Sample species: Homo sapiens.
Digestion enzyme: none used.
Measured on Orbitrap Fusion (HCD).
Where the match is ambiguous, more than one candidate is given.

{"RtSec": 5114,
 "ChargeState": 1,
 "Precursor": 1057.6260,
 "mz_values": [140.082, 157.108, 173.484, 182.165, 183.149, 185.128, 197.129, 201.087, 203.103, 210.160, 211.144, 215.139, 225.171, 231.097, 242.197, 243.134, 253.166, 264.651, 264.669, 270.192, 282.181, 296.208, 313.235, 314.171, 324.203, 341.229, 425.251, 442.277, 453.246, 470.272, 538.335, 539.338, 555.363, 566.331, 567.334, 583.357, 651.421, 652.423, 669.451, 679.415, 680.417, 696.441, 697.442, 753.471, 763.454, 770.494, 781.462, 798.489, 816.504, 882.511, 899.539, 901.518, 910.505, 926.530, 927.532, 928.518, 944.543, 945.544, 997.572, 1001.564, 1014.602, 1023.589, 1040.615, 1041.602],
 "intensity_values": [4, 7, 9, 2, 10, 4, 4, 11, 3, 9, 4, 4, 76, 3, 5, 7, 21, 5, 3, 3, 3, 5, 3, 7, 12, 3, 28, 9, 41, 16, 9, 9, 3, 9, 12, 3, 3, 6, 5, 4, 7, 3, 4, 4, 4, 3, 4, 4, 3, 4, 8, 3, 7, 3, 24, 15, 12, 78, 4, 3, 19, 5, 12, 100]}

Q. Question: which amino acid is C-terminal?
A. That is leucine or isoleucine (L/I).

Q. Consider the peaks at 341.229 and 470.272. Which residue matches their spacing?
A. The separation is 129.043, consistent with glutamate (E) at residue mass 129.043.

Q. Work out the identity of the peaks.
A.
y8+: 901.518
b2+: 270.192
b3+: 341.229
b4+: 470.272
b5+: 583.357
b6+: 696.441
b8+: 926.530
y2-H2O+: 243.134
b4-NH3+: 453.246
b5-NH3+: 566.331
b6-NH3+: 679.415
a2+: 242.197
a3+: 313.235
a4+: 442.277
a5+: 555.363

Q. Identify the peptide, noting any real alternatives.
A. RIAELLTEL (confident, 99%)

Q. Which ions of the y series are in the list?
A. y8.